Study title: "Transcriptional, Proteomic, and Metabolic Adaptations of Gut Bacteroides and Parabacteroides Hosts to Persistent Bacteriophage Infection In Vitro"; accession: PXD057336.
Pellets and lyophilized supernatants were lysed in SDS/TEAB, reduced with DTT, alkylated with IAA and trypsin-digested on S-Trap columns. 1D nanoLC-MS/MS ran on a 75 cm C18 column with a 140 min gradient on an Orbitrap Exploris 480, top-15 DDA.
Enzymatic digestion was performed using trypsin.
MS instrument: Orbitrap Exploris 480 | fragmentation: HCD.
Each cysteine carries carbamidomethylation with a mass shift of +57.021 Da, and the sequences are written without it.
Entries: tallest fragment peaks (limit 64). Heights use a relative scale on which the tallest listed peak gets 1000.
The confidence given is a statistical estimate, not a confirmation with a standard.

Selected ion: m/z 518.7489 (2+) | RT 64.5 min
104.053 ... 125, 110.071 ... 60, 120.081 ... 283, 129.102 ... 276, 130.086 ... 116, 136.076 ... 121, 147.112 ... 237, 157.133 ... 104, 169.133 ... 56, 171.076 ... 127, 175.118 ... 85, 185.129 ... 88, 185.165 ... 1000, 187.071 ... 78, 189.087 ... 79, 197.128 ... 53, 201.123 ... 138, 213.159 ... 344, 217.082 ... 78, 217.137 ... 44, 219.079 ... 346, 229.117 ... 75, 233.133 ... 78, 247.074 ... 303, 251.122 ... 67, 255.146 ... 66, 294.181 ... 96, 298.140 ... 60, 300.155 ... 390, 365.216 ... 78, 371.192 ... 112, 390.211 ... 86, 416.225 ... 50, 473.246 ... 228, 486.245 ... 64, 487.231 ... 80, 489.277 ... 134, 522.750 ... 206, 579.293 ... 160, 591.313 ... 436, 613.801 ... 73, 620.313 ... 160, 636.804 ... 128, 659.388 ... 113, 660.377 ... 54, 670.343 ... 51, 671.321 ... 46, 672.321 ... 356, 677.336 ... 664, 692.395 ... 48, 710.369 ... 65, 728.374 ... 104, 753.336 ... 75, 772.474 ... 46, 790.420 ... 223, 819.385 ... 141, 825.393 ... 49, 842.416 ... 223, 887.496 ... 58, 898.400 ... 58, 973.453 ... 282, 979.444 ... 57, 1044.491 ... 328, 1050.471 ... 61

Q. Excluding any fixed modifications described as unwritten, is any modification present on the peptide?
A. No, nothing to report.

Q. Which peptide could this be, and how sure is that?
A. DMIGFGGSPR (prob. 0.99)

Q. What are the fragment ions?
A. 175.118 y1 | 416.225 y4 | 473.246 y5 | 620.313 y6 | 677.336 y7 | 790.420 y8 | 247.074 b2 | 255.146 y2-NH3 | 219.079 a2 | 104.053 Imm-M | 120.081 Imm-F
Likely interfering peptide: VLADLAMNHPEAFK (3+, m/z 519.27): 147.112 y1 | 213.159 b2 | 294.181 y2 | 365.216 y3 | 591.313 y5 | 728.374 y6 | 842.416 y7 | 973.453 y8 | 1044.491 y9